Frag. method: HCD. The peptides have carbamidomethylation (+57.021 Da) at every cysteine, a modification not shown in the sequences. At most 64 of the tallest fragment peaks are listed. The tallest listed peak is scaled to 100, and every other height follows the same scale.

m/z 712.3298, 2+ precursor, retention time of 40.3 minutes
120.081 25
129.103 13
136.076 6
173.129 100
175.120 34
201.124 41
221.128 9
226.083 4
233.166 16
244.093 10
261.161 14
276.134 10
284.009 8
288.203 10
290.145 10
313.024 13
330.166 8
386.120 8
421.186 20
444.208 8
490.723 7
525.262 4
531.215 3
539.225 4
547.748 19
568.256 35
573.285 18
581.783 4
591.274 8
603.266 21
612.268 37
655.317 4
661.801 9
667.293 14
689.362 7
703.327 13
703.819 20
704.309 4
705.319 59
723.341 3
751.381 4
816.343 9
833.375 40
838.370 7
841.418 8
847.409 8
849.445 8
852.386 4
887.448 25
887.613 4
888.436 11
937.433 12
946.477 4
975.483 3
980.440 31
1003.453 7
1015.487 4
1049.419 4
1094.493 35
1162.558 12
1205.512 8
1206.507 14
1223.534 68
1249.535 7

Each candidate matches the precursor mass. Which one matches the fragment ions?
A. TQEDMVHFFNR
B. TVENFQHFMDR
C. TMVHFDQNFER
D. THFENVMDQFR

Option: B; peptide: TVENFQHFMDR.

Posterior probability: 99%
Peaks accounted for: 120.081: imm. F | 173.129: a(2) | 175.120: y(1) | 201.124: b(2) | 226.083: internal-EN-18 | 244.093: internal-EN | 276.134: internal-FQ | 290.145: y(2) | 330.166: b(3) | 421.186: y(3) | 444.208: b(4) | 490.723: y(7)(2+) | 539.225: y(8)-17(2+) | 547.748: y(8)(2+) | 568.256: y(4) | 591.274: b(5) | 603.266: y(9)-18(2+) | 612.268: y(9)(2+) | 661.801: y(10)(2+) | 703.327: prec-18(2+) | 703.819: prec-17(2+) | 705.319: y(5) | 816.343: y(6)-17 | 833.375: y(6) | 980.440: y(7) | 1003.453: b(8) | 1094.493: y(8) | 1205.512: y(9)-18 | 1206.507: y(9)-17 | 1223.534: y(9) | 1249.535: b(10)